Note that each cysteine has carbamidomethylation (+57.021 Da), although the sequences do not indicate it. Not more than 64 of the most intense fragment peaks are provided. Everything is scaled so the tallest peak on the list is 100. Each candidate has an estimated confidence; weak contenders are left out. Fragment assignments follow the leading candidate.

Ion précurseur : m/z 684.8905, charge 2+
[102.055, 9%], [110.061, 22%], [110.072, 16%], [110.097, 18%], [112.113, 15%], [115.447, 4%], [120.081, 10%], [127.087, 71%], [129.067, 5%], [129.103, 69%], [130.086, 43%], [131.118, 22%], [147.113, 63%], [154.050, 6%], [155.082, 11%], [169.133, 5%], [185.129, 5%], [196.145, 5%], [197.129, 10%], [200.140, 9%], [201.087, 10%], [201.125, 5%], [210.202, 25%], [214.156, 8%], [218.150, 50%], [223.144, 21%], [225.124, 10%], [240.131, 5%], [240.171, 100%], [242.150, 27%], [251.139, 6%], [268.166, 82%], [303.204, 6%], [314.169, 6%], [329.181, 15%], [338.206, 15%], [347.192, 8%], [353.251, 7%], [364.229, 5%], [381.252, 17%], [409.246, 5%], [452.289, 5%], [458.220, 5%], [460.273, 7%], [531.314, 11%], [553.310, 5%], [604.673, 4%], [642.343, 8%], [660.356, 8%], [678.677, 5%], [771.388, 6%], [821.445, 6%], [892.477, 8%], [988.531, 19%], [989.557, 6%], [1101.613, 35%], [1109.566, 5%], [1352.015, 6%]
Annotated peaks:
147.113 → y(1)
218.150 → y(2)
347.192 → y(3)
460.273 → y(4)
531.314 → y(5)
660.356 → y(6)
988.531 → y(9)
1101.613 → y(10)
155.082 → b(1)
268.166 → b(2)
381.252 → b(3)
452.289 → b(4)
129.103 → y(1)-H2O
130.086 → y(1)-NH3
200.140 → y(2)-H2O
201.125 → y(2)-NH3
329.181 → y(3)-H2O
642.343 → y(6)-H2O
251.139 → b(2)-NH3
821.445 → b(7)-NH3
892.477 → b(8)-NH3
127.087 → a(1)
240.171 → a(2)
353.251 → a(3)
185.129 → int LA
201.087 → int AE
314.169 → int LAE
102.055 → imm. E
Ranked matches:
1. [+26.0157]-QLLAEKEALEAK	85%
PTMs: an acetaldehyde adduct on the N-terminus
Theoretical neutral mass: 1367.7660 Da
Mass error: +0.3 ppm
Bond coverage: 10 of 11
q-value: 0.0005
Protein: H-NS histone family protein (H16_B2256, Q0JYY6)
Protein's organism: Cupriavidus necator
Stretches of unproven order: E5-K6

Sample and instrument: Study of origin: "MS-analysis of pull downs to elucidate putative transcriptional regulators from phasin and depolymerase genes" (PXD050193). Biological source: Cupriavidus necator H16. Sample conditions: strain: Re2058/pCB113 (derived from H16); material: promoter pull-down eluate from crude protein extract; medium: mineral salts medium with canola oil and urea; treatment: promoter DNA pull-down. The peptides come from proteins digested with trypsin. Acquired on Q Exactive HF. Multiply charged fragments may be listed at their singly charged m/z, since the data were charge-deconvoluted.